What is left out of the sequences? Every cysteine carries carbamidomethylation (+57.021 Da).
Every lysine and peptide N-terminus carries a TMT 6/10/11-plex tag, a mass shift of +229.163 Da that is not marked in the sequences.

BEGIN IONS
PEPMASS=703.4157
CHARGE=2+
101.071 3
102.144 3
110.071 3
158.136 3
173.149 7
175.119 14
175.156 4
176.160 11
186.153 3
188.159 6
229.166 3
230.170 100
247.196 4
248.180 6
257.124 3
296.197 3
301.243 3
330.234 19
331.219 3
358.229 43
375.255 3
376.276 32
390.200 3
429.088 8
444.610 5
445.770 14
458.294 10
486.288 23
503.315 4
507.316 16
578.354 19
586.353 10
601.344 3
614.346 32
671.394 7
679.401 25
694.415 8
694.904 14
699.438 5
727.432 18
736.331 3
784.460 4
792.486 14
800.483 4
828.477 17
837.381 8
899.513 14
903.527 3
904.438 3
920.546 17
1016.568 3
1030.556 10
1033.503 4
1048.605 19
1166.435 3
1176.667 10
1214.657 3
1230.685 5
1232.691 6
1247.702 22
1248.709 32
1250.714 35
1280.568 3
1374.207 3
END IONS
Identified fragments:
376.28	y1 +K
507.32	y2 +M
578.35	y3 +A
679.40	y4 +T
792.49	y5 +L
920.55	y6 +Q
1048.61	y7 +Q
358.23	b1 +Q
486.29	b2 +Q
614.35	b3 +Q
727.43	b4 +L
828.48	b5 +T
899.51	b6 +A
1030.56	b7 +M
330.23	a1
458.29	a2
586.35	a3
699.44	a4
800.48	a5
694.42	p-H2O++
694.90	p-NH3++
257.12	internal-QQ
101.07	immonium Q
230.17	cleaved tag
Possible sequences: {"QQQLTAMK": 0.99}
Precursor mass error: +0.3 ppm | Matched intensity: 63% | Bonds covered: 7 of 7 | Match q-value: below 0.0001 | Observed mass: 1404.817 Da

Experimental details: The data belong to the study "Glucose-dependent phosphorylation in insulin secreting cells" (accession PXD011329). Sample organism: Rattus norvegicus. The sample: strain: INS-1E; material: cell lysate; medium: Krebs-Ringer bicarbonate HEPES buffer; multiplexed conditions: high glucose 16.7 mM and low glucose 2.5 mM at 5, 30 and 60 min. Proteins were cut into peptides with trypsin. Data acquired on LTQ Orbitrap Elite.